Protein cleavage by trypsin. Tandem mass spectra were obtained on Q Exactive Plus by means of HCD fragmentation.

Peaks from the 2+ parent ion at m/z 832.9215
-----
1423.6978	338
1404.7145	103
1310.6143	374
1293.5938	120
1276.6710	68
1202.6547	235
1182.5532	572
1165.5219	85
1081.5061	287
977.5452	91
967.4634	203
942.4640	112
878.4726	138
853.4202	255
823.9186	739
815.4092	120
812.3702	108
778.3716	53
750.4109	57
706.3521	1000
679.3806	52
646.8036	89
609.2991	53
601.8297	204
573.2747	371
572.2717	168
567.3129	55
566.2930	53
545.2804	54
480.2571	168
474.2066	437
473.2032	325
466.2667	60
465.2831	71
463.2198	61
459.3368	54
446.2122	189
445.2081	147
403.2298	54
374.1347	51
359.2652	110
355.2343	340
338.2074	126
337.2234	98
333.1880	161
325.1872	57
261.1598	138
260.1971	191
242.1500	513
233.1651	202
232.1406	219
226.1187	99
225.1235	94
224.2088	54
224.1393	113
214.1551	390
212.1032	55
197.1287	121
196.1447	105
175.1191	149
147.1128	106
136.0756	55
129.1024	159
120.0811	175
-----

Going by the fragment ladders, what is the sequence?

The neutral mass of the precursor (m/z 832.9215, 2+) is 1663.828 Da.

y ladder, starting at 19.018 for water plus a proton, read from the C-terminus:
y1 175.1191: +156.1013 = R
y2 232.1406: +57.0215 = G
y3 333.1880: +101.0474 = T
y4 480.2571: +147.0691 = F
y5 609.2991: +129.0420 = E
y6 706.3521: +97.0530 = P
y7 853.4202: +147.0681 = F
y8 967.4634: +114.0432 = N
y9 1081.5061: +114.0427 = N
y10 1182.5532: +101.0471 = T
y11 1310.6143: +128.0611 = Q
y12 1423.6978: +113.0835 = L/I
Whole peptide (MH+) minus the last y ion: 241.14 = a gap that fits L/I + Q (order open)

b ladder (N-terminus first), start = proton (1.007):
b2 242.1500: +241.1427 = a gap that fits L/I + Q (order open)
b3 355.2343: +113.0843 = L/I

What the steps support is {241.1427}LQTNNFPEFTGR; they leave the rest open. Leu and Ile weigh the same, so both are written L.

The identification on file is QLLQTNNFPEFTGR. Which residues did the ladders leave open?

- QL: calculated 241.143, observed 241.1427
Its calculated mass is 1663.832 Da, and the precursor gives 1663.828.

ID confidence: firm, 99%
Peak annotations:
* 175.1191 = y1
* 232.1406 = y2
* 333.1880 = y3
* 480.2571 = y4
* 609.2991 = y5
* 706.3521 = y6
* 853.4202 = y7
* 967.4634 = y8
* 1081.5061 = y9
* 1182.5532 = y10
* 1310.6143 = y11
* 1423.6978 = y12
* 242.1500 = b2
* 355.2343 = b3
* 1165.5219 = y10-NH3
* 1293.5938 = y11-NH3
* 646.8036 = y11-H2O 2+
* 224.1393 = b2-H2O
* 225.1235 = b2-NH3
* 337.2234 = b3-H2O
* 338.2074 = b3-NH3
* 465.2831 = b4-H2O
* 466.2667 = b4-NH3
* 567.3129 = b5-NH3
* 942.4640 = b8-NH3
* 214.1551 = a2
* 823.9186 = prec-H2O 2+
* 120.0811 = imm F